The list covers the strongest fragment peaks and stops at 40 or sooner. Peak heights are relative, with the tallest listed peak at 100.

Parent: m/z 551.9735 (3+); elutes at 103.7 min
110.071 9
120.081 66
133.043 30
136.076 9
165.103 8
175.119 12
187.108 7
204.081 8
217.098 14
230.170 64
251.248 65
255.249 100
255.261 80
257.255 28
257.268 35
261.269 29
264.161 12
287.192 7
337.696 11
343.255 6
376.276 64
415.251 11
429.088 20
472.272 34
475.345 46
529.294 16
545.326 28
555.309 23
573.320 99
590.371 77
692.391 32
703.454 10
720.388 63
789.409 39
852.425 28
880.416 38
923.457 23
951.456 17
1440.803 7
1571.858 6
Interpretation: [TMT6plex]-GQGTFC[Carbamidomethyl]AIDVK[TMT6plex]
Match confidence: very high
PTMs: a TMT 6/10/11-plex tag on the N-terminus, carbamidomethylation on C6 and a TMT 6/10/11-plex tag on K11
Chemical formula: C67[13C]8H122N16[15N]2O21S
Monoisotopic mass: 1652.8962 Da
Mass error: +1.5 ppm
Intensity explained: 59%
Bonds covered: 10 of 10
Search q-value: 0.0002
Residues whose order the peaks leave open: none
Ions assigned:
110.071 9 ?
120.081 66 Imm-F
133.043 30 Imm-C(cam)
136.076 9 ?
165.103 8 ?
175.119 12 ?
187.108 7 ?
204.081 8 ?
217.098 14 ?
230.170 64 cleaved tag
251.248 65 ?
255.249 100 ?
255.261 80 ?
257.255 28 ?
257.268 35 ?
261.269 29 ?
264.161 12 ?
287.192 7 b(1)
337.696 11 ?
343.255 6 ?
376.276 64 y(1)
415.251 11 b(2)
429.088 20 ?
472.272 34 b(3)
475.345 46 y(2)
529.294 16 ?
545.326 28 a(4)
555.309 23 b(4)-H2O
573.320 99 b(4)
590.371 77 y(3)
692.391 32 a(5)
703.454 10 y(4)
720.388 63 b(5)
789.409 39 ?
852.425 28 a(6)
880.416 38 b(6)
923.457 23 a(7)
951.456 17 b(7)
1440.803 7 ?
1571.858 6 ?

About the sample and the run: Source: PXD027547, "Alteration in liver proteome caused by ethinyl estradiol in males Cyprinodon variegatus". Sample: Cyprinodon variegatus. Sample conditions: run type: fraction series; material: liver; sex: male; TMT mix: 5 ethinyl estradiol 100 ng/L pools and 5 solvent control (DMSO) pools; time: 7 days exposure. The proteins underwent trypsin digestion. Tandem mass spectra were obtained on LTQ Orbitrap Elite.